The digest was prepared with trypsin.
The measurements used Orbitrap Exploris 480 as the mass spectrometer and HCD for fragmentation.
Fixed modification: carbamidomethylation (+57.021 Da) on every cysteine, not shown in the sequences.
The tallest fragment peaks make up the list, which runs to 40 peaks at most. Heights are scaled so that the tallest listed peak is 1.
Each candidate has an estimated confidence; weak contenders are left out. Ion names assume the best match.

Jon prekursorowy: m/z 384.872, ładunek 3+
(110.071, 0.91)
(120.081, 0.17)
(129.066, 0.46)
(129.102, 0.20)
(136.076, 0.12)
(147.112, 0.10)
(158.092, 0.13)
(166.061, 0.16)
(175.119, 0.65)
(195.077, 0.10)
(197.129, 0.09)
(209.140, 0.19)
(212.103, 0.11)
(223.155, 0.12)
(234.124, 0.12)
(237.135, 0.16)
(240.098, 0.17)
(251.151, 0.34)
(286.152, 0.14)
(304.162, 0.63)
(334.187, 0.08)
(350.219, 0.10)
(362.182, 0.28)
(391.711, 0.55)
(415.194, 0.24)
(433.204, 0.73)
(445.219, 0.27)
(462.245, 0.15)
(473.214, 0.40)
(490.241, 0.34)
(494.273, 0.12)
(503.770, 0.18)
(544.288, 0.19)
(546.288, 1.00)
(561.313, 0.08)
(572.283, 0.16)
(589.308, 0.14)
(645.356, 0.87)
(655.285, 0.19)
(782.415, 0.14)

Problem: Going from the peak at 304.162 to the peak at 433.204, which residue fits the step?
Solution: The residue mass of glutamate (E) is 129.043, which matches the gap of 129.042.

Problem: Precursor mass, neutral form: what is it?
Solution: It is 1151.594 Da, since (m/z − 1.00728) × 3 gives that value.

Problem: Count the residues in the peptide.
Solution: The peptide is 9 residues long.

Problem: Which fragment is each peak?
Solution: {"175.119": "y1 +R", "304.162": "y2 +E", "433.204": "y3 +E", "546.288": "y4 +L", "645.356": "y5 +V", "782.415": "y6 +H", "391.711": "y6++", "158.092": "y1-NH3", "286.152": "y2-H2O", "415.194": "y3-H2O", "503.770": "y8-NH3++", "240.098": "b2-H2O", "490.241": "b4-H2O", "589.308": "b5-H2O", "209.140": "int(HV-CO)", "223.155": "int(LH-CO)", "237.135": "int(HV)", "251.151": "int(LH)", "350.219": "int(LHV)", "110.071": "H immonium"}

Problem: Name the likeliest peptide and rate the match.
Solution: EQLHVLEER (0.99)